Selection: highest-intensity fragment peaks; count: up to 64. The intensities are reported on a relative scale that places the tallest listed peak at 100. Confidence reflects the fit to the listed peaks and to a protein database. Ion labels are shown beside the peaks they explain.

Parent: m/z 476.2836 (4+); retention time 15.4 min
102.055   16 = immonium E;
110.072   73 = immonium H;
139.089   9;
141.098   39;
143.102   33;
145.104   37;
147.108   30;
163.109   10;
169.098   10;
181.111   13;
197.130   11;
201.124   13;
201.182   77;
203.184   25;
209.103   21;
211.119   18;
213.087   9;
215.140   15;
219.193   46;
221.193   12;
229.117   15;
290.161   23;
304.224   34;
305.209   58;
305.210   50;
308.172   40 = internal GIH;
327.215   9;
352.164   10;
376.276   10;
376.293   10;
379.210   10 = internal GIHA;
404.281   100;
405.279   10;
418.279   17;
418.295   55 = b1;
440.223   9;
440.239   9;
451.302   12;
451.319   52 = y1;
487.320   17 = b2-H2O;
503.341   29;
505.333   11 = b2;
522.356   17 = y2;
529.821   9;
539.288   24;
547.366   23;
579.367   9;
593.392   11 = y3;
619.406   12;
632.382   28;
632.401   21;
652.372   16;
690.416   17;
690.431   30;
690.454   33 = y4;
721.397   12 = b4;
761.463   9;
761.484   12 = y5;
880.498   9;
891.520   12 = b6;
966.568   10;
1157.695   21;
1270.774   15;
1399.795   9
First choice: (+304.21)-LSSEIGIHAPAAK(+304.21), probability 99%
Calculated monoisotopic mass: 1901.1196 Da
Share of listed intensity explained: 25%
Bond coverage: 9 of 12
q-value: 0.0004
Protein: Bet v I/Major latex protein domain-containing protein (Ahy_B08g090264, A0A444XZW0)
Protein positions: 7-19
Precursor neutral mass: 1901.105 Da

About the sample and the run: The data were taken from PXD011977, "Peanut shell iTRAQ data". This one is from Arachis hypogaea. Digestion: trypsin. Analysis was carried out on TripleTOF 5600.